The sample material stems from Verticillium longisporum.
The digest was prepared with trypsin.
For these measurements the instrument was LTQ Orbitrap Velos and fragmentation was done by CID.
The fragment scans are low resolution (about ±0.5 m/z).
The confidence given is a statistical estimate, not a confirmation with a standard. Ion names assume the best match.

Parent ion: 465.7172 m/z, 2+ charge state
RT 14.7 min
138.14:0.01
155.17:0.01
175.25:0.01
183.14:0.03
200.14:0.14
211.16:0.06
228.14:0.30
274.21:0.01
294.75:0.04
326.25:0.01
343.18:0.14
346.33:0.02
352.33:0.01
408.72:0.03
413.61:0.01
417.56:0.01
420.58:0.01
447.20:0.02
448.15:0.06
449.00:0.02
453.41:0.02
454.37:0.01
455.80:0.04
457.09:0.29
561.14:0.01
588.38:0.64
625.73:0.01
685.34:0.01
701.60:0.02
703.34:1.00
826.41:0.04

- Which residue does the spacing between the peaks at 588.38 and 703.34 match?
  The residue matching the gap of 114.96 is aspartate (D), residue mass 115.03.

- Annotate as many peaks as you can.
  588.38 [y5]; 294.75 [y5^2]; 703.34 [y6]; 408.72 [y7^2]; 228.14 [b2]; 343.18 [b3]; 211.16 [b2-NH3]; 200.14 [a2]; 457.09 [p-H2O^2]

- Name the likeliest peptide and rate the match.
  1. NLDPNSDR	99%